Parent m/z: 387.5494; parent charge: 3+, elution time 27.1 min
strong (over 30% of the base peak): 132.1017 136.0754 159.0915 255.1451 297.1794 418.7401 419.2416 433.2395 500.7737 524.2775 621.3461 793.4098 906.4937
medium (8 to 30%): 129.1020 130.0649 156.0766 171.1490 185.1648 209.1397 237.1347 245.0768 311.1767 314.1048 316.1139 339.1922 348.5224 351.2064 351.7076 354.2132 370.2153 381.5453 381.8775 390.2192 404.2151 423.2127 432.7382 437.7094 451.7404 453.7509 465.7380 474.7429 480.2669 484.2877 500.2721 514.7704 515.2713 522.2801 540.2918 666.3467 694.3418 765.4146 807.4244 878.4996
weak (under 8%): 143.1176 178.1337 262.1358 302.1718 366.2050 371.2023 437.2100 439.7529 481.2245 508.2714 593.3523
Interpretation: IVRDHWVHV, secure, 99%
Calculated monoisotopic mass: 1159.6251 Da
Backbone bonds with an ion: 7 of 8
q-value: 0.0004
From protein: NADH dehydrogenase [ubiquinone] 1 beta subcomplex subunit 1 (NDUFB1, O75438)
Location: 7-15
Protein's organism: Homo sapiens
Order not shown by the fragments: R3-D4
Fragment assignments: 255.1451: y2, 159.0915: imm W, 524.2775: y8^2, 621.3461: b5, 906.4937: b7, 474.7429: y7^2, 404.2151: b6^2, 237.1347: y2-18, 878.4996: a7, 465.7380: y7-18^2, 484.2877: b4, 185.1648: a2, 311.1767: b5^2, 354.2132: y3, 515.2713: y8-18^2, 540.2918: y4, 807.4244: b6, 423.2127: int. HWV, 381.8775: prec-17^3, 453.7509: b7^2, 381.5453: prec-18^3, 522.2801: b8^2, 302.1718: b5-18^2, 371.2023: int. VRD, 593.3523: a5

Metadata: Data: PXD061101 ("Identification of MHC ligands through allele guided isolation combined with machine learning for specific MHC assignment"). Organism: Homo sapiens. Sample details: strain: LP-1; material: cell line MHC class I immunopeptides; extract: 50% acetonitrile C18 elution. The peptides were not produced by a protease digestion step. These are HCD spectra acquired on Q Exactive.